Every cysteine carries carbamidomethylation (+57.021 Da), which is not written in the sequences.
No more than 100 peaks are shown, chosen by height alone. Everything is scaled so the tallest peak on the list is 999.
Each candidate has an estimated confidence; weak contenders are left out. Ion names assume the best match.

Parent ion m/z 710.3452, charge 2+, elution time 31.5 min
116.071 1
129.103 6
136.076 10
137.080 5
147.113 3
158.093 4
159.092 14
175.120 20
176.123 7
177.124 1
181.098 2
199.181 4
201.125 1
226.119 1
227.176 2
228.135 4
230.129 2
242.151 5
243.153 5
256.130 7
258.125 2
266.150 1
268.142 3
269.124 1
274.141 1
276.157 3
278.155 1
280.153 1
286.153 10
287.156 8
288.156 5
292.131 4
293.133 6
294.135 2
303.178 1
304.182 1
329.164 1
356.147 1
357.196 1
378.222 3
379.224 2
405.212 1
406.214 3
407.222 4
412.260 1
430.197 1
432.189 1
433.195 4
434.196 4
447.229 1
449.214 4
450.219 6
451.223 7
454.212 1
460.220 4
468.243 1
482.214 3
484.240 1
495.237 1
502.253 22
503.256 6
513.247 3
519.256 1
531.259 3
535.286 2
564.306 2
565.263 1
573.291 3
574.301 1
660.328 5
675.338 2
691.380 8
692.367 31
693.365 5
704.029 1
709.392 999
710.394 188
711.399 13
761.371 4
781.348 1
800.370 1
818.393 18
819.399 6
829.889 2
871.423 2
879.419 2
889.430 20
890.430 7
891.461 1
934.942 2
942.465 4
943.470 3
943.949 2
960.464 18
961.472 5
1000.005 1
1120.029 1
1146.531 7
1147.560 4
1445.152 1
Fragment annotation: 147.113 = y1 +K | 276.157 = y2 +E | 502.253 = y4 +PE | 573.291 = y5 +A | 660.328 = y6 +S | 761.371 = y7 +T | 818.393 = y8 +G | 889.430 = y9 +A | 960.464 = y10 +A | 274.141 = b3 +SSV | 460.220 = b4 +W | 531.259 = b5 +A | 129.103 = y1-H2O | 484.240 = y4-H2O | 871.423 = y9-H2O | 942.465 = y10-H2O | 565.263 = y11-NH3++ | 256.130 = b3-H2O | 513.247 = b5-H2O | 329.164 = internal-WAA | 356.147 = internal-PEE | 357.196 = internal-VWA | 159.092 = immonium W | 503.256 = y4 13C | 819.399 = y8 13C | 890.430 = y9 13C | 943.470 = y10-H2O 13C | 961.472 = y10 13C
Peptide call: SSVWAAGTSAPEEK
Chance of being right: 99%
Modified residues: none
Error: +5.7 ppm
Matched intensity: 11%
Bond coverage: 10 of 13
Source protein: Serine/threonine-protein phosphatase 6 regulatory subunit 2 (PPP6R2, O75170)
Neutral mass: 1418.676 Da
Residues the ladder does not order: S1-V3, P11-E12

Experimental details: In terms of species, the sample is from Homo sapiens. The spectra were recorded with HCD fragmentation.